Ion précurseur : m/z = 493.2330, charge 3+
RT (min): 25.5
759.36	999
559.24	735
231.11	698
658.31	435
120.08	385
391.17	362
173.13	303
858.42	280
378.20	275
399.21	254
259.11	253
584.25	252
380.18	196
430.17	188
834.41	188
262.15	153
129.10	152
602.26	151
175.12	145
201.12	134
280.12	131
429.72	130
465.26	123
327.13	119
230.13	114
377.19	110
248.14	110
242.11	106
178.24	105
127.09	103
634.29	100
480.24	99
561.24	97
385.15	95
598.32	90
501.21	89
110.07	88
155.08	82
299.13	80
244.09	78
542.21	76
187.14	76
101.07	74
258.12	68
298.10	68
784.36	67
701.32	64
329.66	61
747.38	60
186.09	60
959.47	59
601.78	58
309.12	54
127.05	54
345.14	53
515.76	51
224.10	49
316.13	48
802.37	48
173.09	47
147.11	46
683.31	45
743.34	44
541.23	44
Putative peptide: QFGDATVTVC[Carbamidomethyl]HSR (0.99)
Modified residues: carbamidomethylation on C10
Chemical formula: C61H96N20O21S
Theoretical neutral mass: 1476.6780 Da
Precursor error: -0.5 ppm
Bonds covered: 10 of 12
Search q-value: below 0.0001
Source protein: Bifunctional protein FolD (folD, A0A0S3UI34)
Protein positions: 183-195
Taxon: Prevotella intermedia
Precursor neutral mass: 1476.677 Da
Order not fixed by the main ion series: Q1-F2, G3-D4
Marked peaks: y6 (759.36) | y4 (559.24) | y5 (658.31) | imm. F (120.08) | int. TV-CO (173.13) | y7 (858.42) | y3 (399.21) | b2-NH3 (259.11) | y6++ (380.18) | b4-H2O (430.17) | y2 (262.15) | b6-H2O (602.26) | y1 (175.12) | int. TV (201.12) | y4++ (280.12) | y7++ (429.72) | a2 (248.14) | y8++ (480.24) | b5-H2O (501.21) | imm. H (110.07) | int. AT-H2O (155.08) | int. GDA (244.09) | y4-NH3 (542.21) | a1 (101.07) | b2-H2O (258.12) | int. C[Carbamidomethyl]H (298.10) | b7-H2O (701.32) | y5++ (329.66) | y8 (959.47) | y11++ (601.78) | int. GDAT (345.14) | y9++ (515.76) | b3-NH3 (316.13) | b8-H2O (802.37) | int. AT (173.09) | y4-H2O (541.23)

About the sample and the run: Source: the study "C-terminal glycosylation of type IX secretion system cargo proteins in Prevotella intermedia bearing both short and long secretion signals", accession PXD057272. The material is from Prevotella intermedia ATCC 25611 = DSM 20706. Protease for the digest: trypsin. Instrument used: Orbitrap Fusion Lumos.